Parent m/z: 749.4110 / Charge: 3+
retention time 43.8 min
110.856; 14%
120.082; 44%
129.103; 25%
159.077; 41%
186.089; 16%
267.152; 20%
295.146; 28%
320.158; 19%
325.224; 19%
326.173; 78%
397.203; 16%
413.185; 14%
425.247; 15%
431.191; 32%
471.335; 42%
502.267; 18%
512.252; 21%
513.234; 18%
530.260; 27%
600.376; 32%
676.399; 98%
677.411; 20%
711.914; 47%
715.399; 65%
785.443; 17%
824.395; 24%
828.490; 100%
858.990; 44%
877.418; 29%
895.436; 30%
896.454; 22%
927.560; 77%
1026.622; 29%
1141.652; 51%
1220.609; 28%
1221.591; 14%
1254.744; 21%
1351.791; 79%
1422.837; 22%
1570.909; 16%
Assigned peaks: 828.490 y7+, 676.399 y12++, 1351.791 y12+, 326.173 PLD internal, 927.560 y8+, 715.399 y6+, 1141.652 y10+, 711.914 y13++, 858.990 y15++, 120.082 F immonium, 471.335 y4+, 159.077 b2+, 431.191 b5+, 600.376 y5+, 895.436 b9+, 877.418 b9-H2O+, 1026.622 y9+, 295.146 FF internal, 1220.609 b12+, 530.260 b6+, 129.103 y1-H2O+, 824.395 b8+, 1422.837 y13+, 1254.744 y11+, 512.252 b6-H2O+, 267.152 FF-CO internal, 325.224 PVK internal, 502.267 a6+, 513.234 b6-NH3+, 785.443 y14++, 186.089 GQ internal, 413.185 b5-H2O+
Sequences that fit:
#1 TGSGQVFFAPLDVVLDEPVKK	0.99
Chemical formula: C104H164N24O31; Explained intensity: 90%; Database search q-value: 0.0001; Source protein: Endonuclease, Uma2 family (Restriction endonuclease fold) (SAMN02745219_02779, A0A1M6K3C7); Residues whose order the peaks leave open: T1-G2, S3-Q5, P18-K21

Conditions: Taxonomy: Desulfofundulus sp. TPOSR. The digestion used trypsin. Spectra were recorded on Orbitrap Exploris 480 using HCD fragmentation.